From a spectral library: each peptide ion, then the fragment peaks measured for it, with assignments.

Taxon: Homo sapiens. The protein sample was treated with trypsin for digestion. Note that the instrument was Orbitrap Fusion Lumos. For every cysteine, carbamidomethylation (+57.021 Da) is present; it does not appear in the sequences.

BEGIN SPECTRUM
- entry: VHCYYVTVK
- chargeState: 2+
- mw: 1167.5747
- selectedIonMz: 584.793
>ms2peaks
110.071 / 34 [immonium H]
115.622 / 6
129.102 / 21 [y1-H2O]
130.086 / 15 [y1-NH3]
136.075 / 6 [immonium Y]
147.112 / 33 [y1]
165.247 / 6
166.060 / 39
175.119 / 16
178.220 / 16
200.138 / 10
209.139 / 27 [a2]
210.024 / 29
215.138 / 8 [y4-NH3²⁺]
220.108 / 32
226.155 / 10
228.133 / 22
235.145 / 9
237.134 / 75 [b2]
242.185 / 15
244.092 / 10
244.165 / 100
305.661 / 9
314.492 / 9
324.103 / 9 [CY internal]
347.231 / 10 [y3]
357.249 / 10
397.166 / 20 [b3]
405.205 / 8
433.210 / 10
487.167 / 18 [CYY internal]
535.260 / 68 [y8²⁺]
567.360 / 16
568.350 / 10
575.783 / 10 [parent-H2O²⁺]
609.366 / 9 [y5]
695.272 / 10
723.288 / 22 [b5]
772.420 / 13 [y6]
822.365 / 17 [b6]
846.044 / 9
905.388 / 12 [b7-H2O]
932.453 / 85 [y7]
958.534 / 11
END SPECTRUM
How sure: 0.99

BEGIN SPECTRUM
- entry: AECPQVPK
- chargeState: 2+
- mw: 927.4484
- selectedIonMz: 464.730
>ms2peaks
102.055 / 22 [immonium E]
110.071 / 10
126.091 / 5
129.066 / 6
129.102 / 39 [y1-H2O]
130.086 / 20 [y1-NH3]
133.043 / 69 [immonium C(cam)]
143.118 / 8
147.113 / 33 [y1]
155.081 / 20
157.108 / 4
173.092 / 83 [a2]
175.119 / 6
200.139 / 5 [QV-CO internal]
201.087 / 49 [b2]
218.113 / 7
226.118 / 38 [PQ internal]
226.155 / 11 [y2-H2O]
228.134 / 5 [QV internal]
240.134 / 8
244.166 / 69 [y2]
258.091 / 4 [CP internal]
258.145 / 20
272.070 / 5 [EC-H2O internal]
276.156 / 11
284.676 / 7 [y5²⁺]
290.080 / 7 [EC internal]
297.192 / 4
325.187 / 51 [PQV internal]
333.121 / 5 [a3]
343.234 / 18 [y3]
355.686 / 9
356.183 / 6
361.118 / 19 [b3]
364.692 / 34 [y6²⁺]
369.124 / 6
386.149 / 27 [CPQ internal]
454.267 / 5 [y4-NH3]
455.750 / 6
456.249 / 10
457.223 / 15
467.208 / 4
471.293 / 8 [y4]
485.217 / 43 [CPQV internal]
487.194 / 8
526.288 / 4
530.305 / 13
554.283 / 23
568.345 / 100 [y5]
625.356 / 20
653.351 / 29
671.398 / 5
700.364 / 8
710.362 / 7
711.353 / 10 [y6-NH3]
728.374 / 67 [y6]
742.331 / 9
754.398 / 15
757.431 / 5
772.397 / 5
782.392 / 34
800.414 / 6
836.316 / 8
857.415 / 4 [y7]
END SPECTRUM
How sure: 0.99

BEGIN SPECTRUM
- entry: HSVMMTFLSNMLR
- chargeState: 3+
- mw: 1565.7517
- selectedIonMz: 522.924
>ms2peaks
151.756 / 13
169.133 / 17
175.118 / 23 [y1]
177.831 / 15
178.191 / 62
244.053 / 15
245.191 / 15
250.333 / 17
312.421 / 17
329.999 / 16
353.188 / 18
394.679 / 19
455.212 / 36 [b4]
586.248 / 36 [b5]
620.319 / 100 [y5]
669.284 / 42 [b6-H2O]
687.303 / 29 [b6]
733.399 / 43 [y6]
816.347 / 23 [b7-H2O]
END SPECTRUM
How sure: 0.99